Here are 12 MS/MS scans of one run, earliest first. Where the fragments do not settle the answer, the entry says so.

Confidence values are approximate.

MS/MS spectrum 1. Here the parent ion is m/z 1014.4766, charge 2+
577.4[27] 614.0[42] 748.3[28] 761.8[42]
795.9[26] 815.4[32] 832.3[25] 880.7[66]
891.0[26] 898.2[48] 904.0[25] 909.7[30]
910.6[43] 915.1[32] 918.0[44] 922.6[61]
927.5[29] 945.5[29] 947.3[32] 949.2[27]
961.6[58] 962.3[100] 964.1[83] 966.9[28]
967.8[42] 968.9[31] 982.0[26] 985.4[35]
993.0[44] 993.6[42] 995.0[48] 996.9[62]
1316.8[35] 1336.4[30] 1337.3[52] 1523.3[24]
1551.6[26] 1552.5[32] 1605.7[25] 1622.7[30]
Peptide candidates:
1. YIQATDLSESSQEAVEEK with an M+1 precursor (weak, 55%)
Marked peaks: b5+ at 577.4; y7+ at 832.3; y14+ at 1551.6; b15-NH3+ or y15-NH3+ at 1605.7; y15+ at 1622.7

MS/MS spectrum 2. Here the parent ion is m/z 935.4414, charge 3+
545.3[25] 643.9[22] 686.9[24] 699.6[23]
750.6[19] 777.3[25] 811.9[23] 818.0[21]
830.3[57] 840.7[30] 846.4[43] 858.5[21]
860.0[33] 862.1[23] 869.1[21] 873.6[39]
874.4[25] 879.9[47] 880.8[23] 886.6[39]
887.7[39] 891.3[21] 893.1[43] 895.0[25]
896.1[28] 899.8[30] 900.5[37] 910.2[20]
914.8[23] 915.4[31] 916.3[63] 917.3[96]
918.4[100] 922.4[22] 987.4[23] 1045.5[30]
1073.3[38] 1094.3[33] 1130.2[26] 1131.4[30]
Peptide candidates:
1. LSESSLGTLHSC[Carbamidomethyl]VQC[Carbamidomethyl]VQSGDLNGAQR with an M+1 precursor (strong, 90%)
Molecular formula: C112H187N37O43S2
Theoretical neutral mass: 2802.3025 Da
Backbone bonds with an ion: 8 of 25
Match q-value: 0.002
Protein: Ancestral coatomer element 1 Sec16/Sec31 domain-containing protein (PIBRA_LOCUS6536, A0A9P0TCW8)
Marked peaks: y5+ at 545.3; b14++ at 750.6; y8+ at 830.3; y15++ at 846.4; b16++ at 879.9; y9+ at 917.3; b18++ at 987.4; y10+ at 1045.5; b20++ at 1073.3; y20++ at 1094.3; b21++ at 1130.2

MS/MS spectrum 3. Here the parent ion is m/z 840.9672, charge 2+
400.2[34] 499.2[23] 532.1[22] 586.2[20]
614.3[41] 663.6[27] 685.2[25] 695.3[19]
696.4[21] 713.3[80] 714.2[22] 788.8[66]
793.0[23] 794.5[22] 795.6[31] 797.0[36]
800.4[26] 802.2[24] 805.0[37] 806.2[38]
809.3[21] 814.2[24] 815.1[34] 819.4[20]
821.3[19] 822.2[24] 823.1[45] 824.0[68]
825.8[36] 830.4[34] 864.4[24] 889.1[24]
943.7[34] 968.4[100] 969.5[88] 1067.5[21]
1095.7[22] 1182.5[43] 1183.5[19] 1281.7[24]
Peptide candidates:
1. [Carbamidomethyl]-TGAIVDVPVGEQILGR (very weak, 30%)
Marked peaks: b4+ at 400.2; b5+ at 499.2; y5+ or a6+ at 586.2; b6+ at 614.3; a7+ at 685.2; b7-H2O+ at 695.3; b7+ at 713.3; b7+ isotope at 714.2; y9+ at 968.4; y10+ at 1067.5; y11+ at 1182.5; y11+ isotope at 1183.5; y12+ at 1281.7

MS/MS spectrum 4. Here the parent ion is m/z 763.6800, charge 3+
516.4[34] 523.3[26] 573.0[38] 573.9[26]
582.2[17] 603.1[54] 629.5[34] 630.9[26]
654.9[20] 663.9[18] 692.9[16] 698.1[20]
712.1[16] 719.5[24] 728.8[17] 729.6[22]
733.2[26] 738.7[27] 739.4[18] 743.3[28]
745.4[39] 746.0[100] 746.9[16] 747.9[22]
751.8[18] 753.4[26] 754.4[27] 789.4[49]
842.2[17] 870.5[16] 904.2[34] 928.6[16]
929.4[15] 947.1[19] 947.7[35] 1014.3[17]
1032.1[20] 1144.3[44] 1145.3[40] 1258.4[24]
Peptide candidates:
1. TQDFGDYFAVIQN[Deamidated]GEGLEER (strong, 90%)
Molecular formula: C100H145N25O37
Theoretical neutral mass: 2288.0233 Da
Precursor error: -2.2 ppm
Backbone bonds with an ion: 6 of 19
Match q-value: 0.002
Marked peaks: y10++ or b10++ at 573.0; y5+ at 603.1; b11++ at 629.5; b6+ at 663.9; y7+ at 789.4; y8+ at 904.2; y9-H2O+ at 1014.3; y9+ at 1032.1; b10+ at 1144.3

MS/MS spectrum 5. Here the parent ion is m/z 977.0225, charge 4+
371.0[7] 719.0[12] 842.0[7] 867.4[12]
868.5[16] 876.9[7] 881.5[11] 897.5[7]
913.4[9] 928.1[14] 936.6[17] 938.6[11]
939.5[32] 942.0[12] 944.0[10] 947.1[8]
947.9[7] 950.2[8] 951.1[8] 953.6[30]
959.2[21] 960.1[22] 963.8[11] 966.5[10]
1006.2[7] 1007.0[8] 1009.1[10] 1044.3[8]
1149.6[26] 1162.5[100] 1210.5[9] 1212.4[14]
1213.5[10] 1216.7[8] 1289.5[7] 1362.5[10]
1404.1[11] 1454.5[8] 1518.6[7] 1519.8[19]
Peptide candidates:
1. AGVIAASTGNHGLSLAYHSTLMGIPC[Carbamidomethyl]IIVMPIQAPITK with an M+2 precursor (weak, 55%)
Marked peaks: y8+ at 867.4; b13+ at 1149.6; b24++ at 1162.5; y11+ or b25++ at 1210.5; b28++ at 1404.1; b30++ at 1518.6

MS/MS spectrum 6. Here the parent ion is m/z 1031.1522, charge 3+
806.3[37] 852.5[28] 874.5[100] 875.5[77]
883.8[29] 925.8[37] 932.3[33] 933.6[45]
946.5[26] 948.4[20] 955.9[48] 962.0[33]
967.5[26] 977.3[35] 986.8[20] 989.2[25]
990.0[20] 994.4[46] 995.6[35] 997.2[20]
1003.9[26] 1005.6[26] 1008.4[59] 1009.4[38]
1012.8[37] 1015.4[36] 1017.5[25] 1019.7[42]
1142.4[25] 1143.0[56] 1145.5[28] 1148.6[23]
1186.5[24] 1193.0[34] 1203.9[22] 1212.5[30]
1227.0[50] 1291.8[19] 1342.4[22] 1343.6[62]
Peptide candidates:
1. THAVDLPNIAM[Oxidation]YPPFEDAWVTSWGAER with an M+2 precursor (weak, 55%)
Marked peaks: y7+ at 806.3; y15++ at 874.5; y16++ at 955.9; b20++ at 1143.0; y10-NH3+ at 1145.5; b21++ at 1193.0; y21++ at 1227.0

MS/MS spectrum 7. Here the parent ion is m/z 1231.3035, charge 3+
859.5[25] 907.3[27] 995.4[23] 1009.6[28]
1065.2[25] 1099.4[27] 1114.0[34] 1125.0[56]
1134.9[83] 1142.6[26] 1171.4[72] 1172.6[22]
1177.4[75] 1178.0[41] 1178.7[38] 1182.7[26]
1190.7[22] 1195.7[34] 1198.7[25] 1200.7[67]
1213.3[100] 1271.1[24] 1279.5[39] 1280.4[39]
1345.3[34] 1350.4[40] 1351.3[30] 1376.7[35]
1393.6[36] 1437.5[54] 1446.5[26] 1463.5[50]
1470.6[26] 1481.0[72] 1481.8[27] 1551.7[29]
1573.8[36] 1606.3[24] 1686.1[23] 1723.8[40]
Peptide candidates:
1. ATDVILGTHIIGPGGGELINEAVLAQEYGAAAEDVAR with an M+1 precursor (strong, 90%)
Molecular formula: C161H260N44O55
Theoretical neutral mass: 3689.8901 Da
Backbone bonds with an ion: 10 of 36
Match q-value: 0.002
Marked peaks: y9+ at 859.5; y19++ at 995.4; b22++ at 1065.2; b24++ at 1171.4; b26++ at 1271.1; y12+ at 1279.5; y13+ at 1350.4; y13+ isotope at 1351.3; y14-NH3+ at 1446.5; y14+ at 1463.5; b30++ at 1481.0; b32++ at 1551.7; b35++ at 1723.8

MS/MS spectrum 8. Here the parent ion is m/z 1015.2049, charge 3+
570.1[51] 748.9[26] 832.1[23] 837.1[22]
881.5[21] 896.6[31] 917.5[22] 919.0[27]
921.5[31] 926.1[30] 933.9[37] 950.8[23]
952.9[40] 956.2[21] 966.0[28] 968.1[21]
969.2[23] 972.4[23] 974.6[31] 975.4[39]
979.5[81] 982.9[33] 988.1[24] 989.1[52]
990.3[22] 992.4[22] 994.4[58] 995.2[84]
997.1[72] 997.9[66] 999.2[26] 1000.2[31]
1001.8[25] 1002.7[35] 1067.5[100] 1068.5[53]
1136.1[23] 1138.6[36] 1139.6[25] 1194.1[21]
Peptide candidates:
1. TSFANETVAVNTNVDLDLAGPVVDVAAVLK with an M+1 precursor (weak, 60%)
Marked peaks: b17++ at 896.6; b9+ at 921.5; b18++ at 952.9; b19-H2O++ at 979.5; a10+ or y10-H2O+ at 992.4; y11+ at 1067.5; y11+ isotope at 1068.5; y12+ at 1138.6; y12+ isotope at 1139.6

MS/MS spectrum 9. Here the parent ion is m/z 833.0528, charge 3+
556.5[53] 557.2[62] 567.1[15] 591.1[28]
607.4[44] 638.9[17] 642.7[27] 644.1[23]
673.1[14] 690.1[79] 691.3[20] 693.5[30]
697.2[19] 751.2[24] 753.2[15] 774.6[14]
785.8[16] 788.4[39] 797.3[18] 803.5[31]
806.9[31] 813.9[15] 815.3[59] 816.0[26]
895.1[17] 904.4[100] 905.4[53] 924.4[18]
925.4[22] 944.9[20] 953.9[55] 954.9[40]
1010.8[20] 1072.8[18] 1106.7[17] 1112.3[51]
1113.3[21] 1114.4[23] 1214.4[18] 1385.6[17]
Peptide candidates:
1. DAYQLVN[Deamidated]GFQFTPDFFC[Carbamidomethyl]ASLR (moderate, 70%)
2. DAYQLVNGFQ[Deamidated]FTPDFFC[Carbamidomethyl]ASLR (very weak, 10%)
The site of the modification is ambiguous.
Marked peaks (top candidate): b5+ at 591.1; y10++ at 607.4; b11++ at 642.7; b6+ at 690.1; b6+ isotope at 691.3; b12++ at 693.5; y6+ at 753.2; y15++ at 904.4; y16-H2O++ at 944.9; y16++ at 953.9; y17++ at 1010.8; y9+ at 1112.3; y9+ isotope at 1113.3; b12+ at 1385.6

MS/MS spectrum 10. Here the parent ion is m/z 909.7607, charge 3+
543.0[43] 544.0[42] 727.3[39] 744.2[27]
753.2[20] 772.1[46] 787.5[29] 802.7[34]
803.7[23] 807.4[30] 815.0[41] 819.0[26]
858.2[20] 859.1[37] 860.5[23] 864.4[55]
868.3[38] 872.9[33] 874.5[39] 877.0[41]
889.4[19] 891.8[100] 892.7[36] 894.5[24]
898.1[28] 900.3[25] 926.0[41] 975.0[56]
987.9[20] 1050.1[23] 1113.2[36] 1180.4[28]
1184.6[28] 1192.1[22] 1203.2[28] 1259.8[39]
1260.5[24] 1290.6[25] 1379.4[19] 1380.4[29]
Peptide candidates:
1. AGVSEDDFQAFLVYAGGVFANSGNYK with an M+1 precursor (weak, 60%)
Marked peaks: y7+ at 753.2; b14++ at 772.1; b15++ at 807.4; b17++ at 864.4; y17++ at 889.4; y8+ at 900.3; b19++ at 987.9; y11+ at 1113.2; y12+ at 1184.6; b25++ or y24-H2O++ at 1290.6; b13+ at 1379.4

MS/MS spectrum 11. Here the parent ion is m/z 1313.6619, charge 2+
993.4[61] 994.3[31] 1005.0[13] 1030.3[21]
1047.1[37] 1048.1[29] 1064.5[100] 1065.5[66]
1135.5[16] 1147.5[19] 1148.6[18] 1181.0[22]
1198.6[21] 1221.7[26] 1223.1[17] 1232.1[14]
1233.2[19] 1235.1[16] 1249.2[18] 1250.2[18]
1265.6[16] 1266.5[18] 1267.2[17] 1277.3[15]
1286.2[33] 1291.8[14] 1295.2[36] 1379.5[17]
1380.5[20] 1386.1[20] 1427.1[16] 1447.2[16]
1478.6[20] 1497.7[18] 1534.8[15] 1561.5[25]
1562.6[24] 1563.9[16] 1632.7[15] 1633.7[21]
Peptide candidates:
1. AIFGEVDWNDVDTVAPVFISFVGK with an M+1 precursor (weak, 60%)
Marked peaks: y9+ at 993.4; y9+ isotope at 994.3; y18++ at 1005.0; y10+ at 1064.5; y10+ isotope at 1065.5; b10+ or y21++ at 1147.5; y13+ at 1379.5; y14+ at 1478.6; b14+ at 1561.5; b14+ isotope at 1562.6; b15+ at 1632.7

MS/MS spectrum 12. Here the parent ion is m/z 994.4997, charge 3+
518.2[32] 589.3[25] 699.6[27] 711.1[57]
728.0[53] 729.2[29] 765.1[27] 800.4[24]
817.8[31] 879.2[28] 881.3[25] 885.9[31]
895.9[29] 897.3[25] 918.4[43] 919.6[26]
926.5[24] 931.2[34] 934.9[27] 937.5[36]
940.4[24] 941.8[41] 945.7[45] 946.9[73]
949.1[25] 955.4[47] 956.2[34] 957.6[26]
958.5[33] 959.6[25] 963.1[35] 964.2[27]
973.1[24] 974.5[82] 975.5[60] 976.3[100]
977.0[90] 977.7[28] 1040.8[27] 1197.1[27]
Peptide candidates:
1. IEQNFN[Deamidated]VFDFQLSPEDLELIATLER (very weak, 15%)
2. IEQNFNVFDFQLSPEDLELIATLER with an M+1 precursor (very weak, 10%)
3. IEQN[Deamidated]FNVFDFQLSPEDLELIATLER (very weak, 10%)
Deamidation and a 13C precursor both add about 1 Da.
Marked peaks (top candidate): y4+ at 518.2; y5+ at 589.3; y14++ at 800.4; y8-H2O+ at 926.5; y16++ at 937.5; b16++ at 963.1; b20++ at 1197.1

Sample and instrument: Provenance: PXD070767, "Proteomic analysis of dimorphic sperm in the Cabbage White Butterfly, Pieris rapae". Taxonomy: Pieris rapae rapae. Sample details: health: wild-caught adult male. Cleavage enzyme: trypsin. Instrument used: Orbitrap Fusion Lumos. Fragmentation used: CID. Low-resolution MS/MS; allow 0.5 m/z on fragment masses.